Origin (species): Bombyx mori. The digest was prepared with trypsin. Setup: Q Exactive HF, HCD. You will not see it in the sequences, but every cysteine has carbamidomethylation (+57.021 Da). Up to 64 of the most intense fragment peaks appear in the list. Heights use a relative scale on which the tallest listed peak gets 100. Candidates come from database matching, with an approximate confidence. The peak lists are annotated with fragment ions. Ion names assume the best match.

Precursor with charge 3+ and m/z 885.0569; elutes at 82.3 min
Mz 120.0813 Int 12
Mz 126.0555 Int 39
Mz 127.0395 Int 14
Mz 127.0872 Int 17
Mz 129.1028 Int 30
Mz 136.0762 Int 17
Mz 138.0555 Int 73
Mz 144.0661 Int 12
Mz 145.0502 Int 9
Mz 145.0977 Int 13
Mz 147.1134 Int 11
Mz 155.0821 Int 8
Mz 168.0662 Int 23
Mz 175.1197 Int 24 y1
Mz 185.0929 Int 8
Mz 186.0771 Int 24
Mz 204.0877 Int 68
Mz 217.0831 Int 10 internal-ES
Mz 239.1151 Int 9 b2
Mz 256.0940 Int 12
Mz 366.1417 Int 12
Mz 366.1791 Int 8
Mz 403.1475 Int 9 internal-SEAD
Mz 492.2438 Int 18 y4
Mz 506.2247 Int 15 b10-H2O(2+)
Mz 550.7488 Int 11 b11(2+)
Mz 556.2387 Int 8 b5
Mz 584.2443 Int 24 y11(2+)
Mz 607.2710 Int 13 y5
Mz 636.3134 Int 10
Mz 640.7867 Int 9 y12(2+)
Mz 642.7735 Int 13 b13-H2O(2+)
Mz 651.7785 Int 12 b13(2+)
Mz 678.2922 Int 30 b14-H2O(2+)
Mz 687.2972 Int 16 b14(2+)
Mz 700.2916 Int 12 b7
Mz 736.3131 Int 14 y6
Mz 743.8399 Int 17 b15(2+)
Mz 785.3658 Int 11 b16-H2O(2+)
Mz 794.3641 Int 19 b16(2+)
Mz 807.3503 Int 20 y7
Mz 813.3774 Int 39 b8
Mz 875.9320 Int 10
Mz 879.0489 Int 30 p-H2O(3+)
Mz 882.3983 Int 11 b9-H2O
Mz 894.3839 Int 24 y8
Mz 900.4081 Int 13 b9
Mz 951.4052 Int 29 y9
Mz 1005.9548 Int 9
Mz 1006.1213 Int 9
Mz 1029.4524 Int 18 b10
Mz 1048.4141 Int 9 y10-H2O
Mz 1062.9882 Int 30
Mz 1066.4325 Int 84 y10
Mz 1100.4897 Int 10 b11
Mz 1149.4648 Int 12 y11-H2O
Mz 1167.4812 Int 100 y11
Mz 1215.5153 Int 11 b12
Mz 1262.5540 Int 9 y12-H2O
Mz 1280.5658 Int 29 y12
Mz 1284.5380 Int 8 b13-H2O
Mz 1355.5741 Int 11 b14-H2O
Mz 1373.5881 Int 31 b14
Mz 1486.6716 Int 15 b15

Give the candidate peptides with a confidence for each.
HTSTESGLSEADSALTN(+0.98)GSAEDSTER
Est. probability: 0.99
Lower-ranked matches: none in contention

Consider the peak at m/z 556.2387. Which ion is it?
The peak at m/z 556.2387 is b5: the first 5 residues (HTSTE), charge 1+.

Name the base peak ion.
The peak at m/z 1167.4812 is y11: the last 11 residues (TNGSAEDSTER), charge 1+.

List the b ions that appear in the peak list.
b2, b5, b7, b8, b9, b10, b11, b12, b13, b14, b15 and b16.